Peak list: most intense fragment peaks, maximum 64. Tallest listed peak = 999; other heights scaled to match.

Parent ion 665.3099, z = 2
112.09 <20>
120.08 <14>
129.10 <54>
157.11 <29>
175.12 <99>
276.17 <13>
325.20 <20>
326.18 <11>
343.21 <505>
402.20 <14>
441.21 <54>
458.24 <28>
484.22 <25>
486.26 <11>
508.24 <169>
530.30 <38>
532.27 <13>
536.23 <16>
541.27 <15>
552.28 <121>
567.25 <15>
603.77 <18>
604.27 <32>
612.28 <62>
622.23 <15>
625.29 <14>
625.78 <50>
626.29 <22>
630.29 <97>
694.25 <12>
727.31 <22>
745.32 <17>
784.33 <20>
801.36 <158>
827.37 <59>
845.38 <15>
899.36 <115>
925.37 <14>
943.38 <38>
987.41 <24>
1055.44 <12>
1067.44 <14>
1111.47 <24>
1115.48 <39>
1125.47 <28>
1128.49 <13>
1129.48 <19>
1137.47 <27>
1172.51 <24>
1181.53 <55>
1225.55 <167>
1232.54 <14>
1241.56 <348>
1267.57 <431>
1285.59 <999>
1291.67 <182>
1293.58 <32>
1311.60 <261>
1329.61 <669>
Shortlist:
#1 LTFKENTDPAR + a calcium ion in place of two protons (+37.947 Da) (site open), probability 40%
Observed mass: 1328.605 Da
Marked peaks:
112.09 <20> "R-NH3 immonium"
120.08 <14> "F immonium"
129.10 <54> "unknown"
157.11 <29> "y1-H2O"
175.12 <99> "y1"
276.17 <13> "unknown"
325.20 <20> "y3-H2O"
326.18 <11> "y3-NH3"
343.21 <505> "y3"
402.20 <14> "unknown"
441.21 <54> "y4-NH3"
458.24 <28> "y4"
484.22 <25> "unknown"
486.26 <11> "unknown"
508.24 <169> "unknown"
530.30 <38> "unknown"
532.27 <13> "unknown"
536.23 <16> "unknown"
541.27 <15> "y5-H2O"
552.28 <121> "unknown"
567.25 <15> "unknown"
603.77 <18> "unknown"
604.27 <32> "unknown"
612.28 <62> "unknown"
622.23 <15> "unknown"
625.29 <14> "unknown"
625.78 <50> "unknown"
626.29 <22> "unknown"
630.29 <97> "unknown"
694.25 <12> "unknown"
727.31 <22> "unknown"
745.32 <17> "unknown"
784.33 <20> "unknown"
801.36 <158> "unknown"
827.37 <59> "unknown"
845.38 <15> "unknown"
899.36 <115> "unknown"
925.37 <14> "unknown"
943.38 <38> "unknown"
987.41 <24> "b8"
1055.44 <12> "unknown"
1067.44 <14> "b9-NH3"
1111.47 <24> "unknown"
1115.48 <39> "y9"
1125.47 <28> "unknown"
1128.49 <13> "unknown"
1129.48 <19> "unknown"
1137.47 <27> "unknown"
1172.51 <24> "unknown"
1181.53 <55> "unknown"
1225.55 <167> "unknown"
1232.54 <14> "unknown"
1241.56 <348> "unknown"
1267.57 <431> "unknown"
1285.59 <999> "unknown"
1291.67 <182> "unknown"
1293.58 <32> "unknown"
1311.60 <261> "unknown"
1329.61 <669> "prec"

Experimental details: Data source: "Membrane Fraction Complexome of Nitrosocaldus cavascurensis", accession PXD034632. The sample was obtained from Candidatus Nitrosocaldus cavascurensis. Experimental condition: material: cell membrane fraction; medium: freshwater medium with 1 mM ammonium chloride and 1 mM pyruvate; setting: bioreactor batch culture at 68 °C, pH 7.0; extract: n-dodecyl-beta-D-maltoside solubilized membrane proteins, blue-native PAGE gel bands. Protease for the digest: trypsin. MS/MS acquired on Q Exactive HF. These are deconvoluted peaks, so an ion of higher charge, the precursor included, can appear at its 1+ m/z.